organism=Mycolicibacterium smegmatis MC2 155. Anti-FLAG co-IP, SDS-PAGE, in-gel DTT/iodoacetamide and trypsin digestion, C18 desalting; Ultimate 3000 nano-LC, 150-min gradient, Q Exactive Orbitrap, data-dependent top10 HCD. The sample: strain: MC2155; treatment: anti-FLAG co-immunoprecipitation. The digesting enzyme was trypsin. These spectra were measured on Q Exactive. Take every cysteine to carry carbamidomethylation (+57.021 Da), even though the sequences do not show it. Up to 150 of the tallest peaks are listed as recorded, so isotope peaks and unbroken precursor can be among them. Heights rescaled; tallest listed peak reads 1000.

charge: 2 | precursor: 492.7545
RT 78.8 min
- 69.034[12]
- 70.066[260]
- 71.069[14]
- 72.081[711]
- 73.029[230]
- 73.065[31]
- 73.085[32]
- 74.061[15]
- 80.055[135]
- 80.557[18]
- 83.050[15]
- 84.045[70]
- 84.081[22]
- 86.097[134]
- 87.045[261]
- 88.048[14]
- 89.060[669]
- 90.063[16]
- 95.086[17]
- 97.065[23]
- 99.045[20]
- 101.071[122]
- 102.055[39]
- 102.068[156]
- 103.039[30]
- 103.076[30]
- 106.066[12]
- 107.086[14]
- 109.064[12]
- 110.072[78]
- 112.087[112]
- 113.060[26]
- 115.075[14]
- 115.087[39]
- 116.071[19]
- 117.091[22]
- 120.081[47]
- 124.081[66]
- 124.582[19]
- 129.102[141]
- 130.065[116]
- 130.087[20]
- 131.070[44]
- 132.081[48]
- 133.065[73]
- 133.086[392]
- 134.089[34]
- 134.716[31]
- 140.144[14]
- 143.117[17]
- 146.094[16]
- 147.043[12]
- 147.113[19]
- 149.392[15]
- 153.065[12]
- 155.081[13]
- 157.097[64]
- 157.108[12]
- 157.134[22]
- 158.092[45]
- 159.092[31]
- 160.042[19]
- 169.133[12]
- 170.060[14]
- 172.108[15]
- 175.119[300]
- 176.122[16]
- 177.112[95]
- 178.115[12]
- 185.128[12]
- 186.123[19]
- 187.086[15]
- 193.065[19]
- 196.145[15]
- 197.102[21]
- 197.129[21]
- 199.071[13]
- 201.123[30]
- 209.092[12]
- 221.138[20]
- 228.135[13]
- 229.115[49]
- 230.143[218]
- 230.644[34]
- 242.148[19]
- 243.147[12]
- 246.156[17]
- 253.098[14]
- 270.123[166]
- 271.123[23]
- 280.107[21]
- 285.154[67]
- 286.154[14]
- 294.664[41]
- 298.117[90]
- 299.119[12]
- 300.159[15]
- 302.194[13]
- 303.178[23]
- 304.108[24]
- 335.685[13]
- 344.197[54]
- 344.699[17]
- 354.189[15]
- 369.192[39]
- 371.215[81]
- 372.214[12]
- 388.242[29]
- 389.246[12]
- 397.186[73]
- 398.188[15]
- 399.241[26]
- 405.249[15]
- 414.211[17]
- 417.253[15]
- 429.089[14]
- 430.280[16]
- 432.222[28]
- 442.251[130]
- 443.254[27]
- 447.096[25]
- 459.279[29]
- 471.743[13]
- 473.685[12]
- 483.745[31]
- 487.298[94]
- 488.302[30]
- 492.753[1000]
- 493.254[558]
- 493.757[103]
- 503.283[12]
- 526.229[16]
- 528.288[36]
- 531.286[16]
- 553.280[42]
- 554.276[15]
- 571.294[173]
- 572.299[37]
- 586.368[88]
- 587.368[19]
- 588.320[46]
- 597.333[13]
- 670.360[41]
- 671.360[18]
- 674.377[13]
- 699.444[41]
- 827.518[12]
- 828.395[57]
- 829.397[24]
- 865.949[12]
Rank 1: [-17.0265]-QWVEAGRR
How sure: 0.99
Chemical formula: C43H65N15O12; Monoisotopic mass: 983.4937 Da; Bond coverage: 5 of 7; Protein match: Nucleoid-associated protein Lsr2 (lsr2, I7GA06); Protein positions: 50-57; Protein's organism: Mycolicibacterium smegmatis; Measured neutral mass: 983.494 Da
Matched peaks: 72.081 V immonium | 73.085 V immonium M+1 | 84.045 a1 | 101.071 Q immonium | 102.055 E immonium | 112.087 R-17 immonium | 157.108 y1-18 | 158.092 y1-17 | 159.092 W immonium | 175.119 y1 | 176.122 y1 M+1 | 230.143 y4(2+) | 230.644 y4(2+) M+1 | 270.123 a2 | 280.107 b2-18 | 294.664 y5(2+) | 298.117 b2 | 299.119 b2 M+1 | 335.685 y6-17(2+) | 344.197 y6(2+) | 344.699 y6(2+) M+1 | 369.192 a3 | 371.215 y3-17 | 372.214 y3-17 M+1 | 388.242 y3 | 389.246 y3 M+1 | 397.186 b3 | 398.188 b3 M+1 | 414.211 internal EAGR | 442.251 y4-17 | 443.254 y4-17 M+1 | 459.279 y4 | 483.745 precursor-18(2+) | 492.753 precursor(2+) | 493.254 precursor(2+) M+1 | 493.757 precursor(2+) M+2 | 526.229 b4 | 571.294 y5-17 | 572.299 y5-17 M+1 | 588.320 y5 | 670.360 y6-17 | 671.360 y6-17 M+1